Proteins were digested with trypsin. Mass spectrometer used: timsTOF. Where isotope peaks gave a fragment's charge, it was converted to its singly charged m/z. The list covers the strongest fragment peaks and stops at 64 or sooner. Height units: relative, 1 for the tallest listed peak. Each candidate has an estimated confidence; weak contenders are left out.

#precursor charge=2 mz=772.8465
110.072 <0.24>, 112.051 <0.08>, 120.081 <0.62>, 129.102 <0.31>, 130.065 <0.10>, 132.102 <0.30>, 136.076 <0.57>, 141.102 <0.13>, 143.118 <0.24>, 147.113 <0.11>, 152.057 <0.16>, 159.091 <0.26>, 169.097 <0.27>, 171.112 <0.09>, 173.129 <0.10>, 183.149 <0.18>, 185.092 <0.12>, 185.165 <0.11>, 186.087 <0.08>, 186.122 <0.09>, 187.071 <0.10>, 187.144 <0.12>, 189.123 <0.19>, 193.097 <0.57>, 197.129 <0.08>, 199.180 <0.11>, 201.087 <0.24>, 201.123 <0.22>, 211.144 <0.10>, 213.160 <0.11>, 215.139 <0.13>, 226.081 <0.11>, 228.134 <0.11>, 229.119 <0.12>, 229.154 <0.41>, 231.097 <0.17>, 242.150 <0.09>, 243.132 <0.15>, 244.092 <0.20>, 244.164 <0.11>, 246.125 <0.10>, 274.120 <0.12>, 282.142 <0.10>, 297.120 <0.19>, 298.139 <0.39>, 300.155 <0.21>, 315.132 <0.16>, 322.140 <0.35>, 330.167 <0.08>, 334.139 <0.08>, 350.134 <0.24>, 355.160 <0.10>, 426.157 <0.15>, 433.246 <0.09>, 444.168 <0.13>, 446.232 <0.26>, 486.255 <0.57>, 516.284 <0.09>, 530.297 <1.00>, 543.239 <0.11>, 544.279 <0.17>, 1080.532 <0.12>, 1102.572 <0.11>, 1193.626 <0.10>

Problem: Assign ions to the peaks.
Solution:
  132.102 y1
  189.123 y2
  486.255 y5
  244.092 b2
  315.132 b3
  444.168 b4
  543.239 b5
  171.112 y2-H2O
  300.155 y3-H2O
  226.081 b2-H2O
  297.120 b3-H2O
  426.157 b4-H2O
  298.139 int. PAE
  355.160 int. PAEG
  159.091 imm W

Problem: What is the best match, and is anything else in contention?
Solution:
- ENAEVSWDQPAEGL	0.99